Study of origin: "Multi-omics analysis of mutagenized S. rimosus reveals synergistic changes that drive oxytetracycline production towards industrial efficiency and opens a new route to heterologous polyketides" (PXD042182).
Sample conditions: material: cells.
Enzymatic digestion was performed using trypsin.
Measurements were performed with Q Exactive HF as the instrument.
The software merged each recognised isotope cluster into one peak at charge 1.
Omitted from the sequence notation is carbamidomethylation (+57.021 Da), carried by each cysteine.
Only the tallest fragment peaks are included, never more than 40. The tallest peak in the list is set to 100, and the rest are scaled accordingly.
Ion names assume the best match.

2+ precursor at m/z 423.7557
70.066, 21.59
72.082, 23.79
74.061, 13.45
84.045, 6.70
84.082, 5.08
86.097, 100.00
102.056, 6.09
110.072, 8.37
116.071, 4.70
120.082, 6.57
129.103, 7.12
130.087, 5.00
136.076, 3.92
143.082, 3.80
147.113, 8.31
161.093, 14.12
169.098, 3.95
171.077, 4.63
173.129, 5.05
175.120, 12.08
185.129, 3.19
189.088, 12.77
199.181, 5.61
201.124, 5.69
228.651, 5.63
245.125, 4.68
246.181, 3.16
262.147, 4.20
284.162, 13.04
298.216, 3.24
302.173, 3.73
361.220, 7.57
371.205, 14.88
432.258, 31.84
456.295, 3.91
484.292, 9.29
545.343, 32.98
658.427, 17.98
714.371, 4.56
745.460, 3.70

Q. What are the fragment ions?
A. 72.082 -> immonium V | 74.061 -> a1 | 86.097 -> immonium L/I | 161.093 -> a2 | 171.077 -> b2-H2O | 173.129 -> SL-CO internal | 175.120 -> y1 | 185.129 -> LA internal | 189.088 -> b2 | 201.124 -> SL internal | 245.125 -> y2-NH3 | 284.162 -> b3-H2O | 298.216 -> LLA internal | 302.173 -> b3 | 361.220 -> y3 | 432.258 -> y4 | 545.343 -> y5 | 658.427 -> y6 | 745.460 -> y7

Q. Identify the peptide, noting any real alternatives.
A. TSLLAVSR (prob. 99%)

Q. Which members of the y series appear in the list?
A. y1, y3, y4, y5, y6 and y7.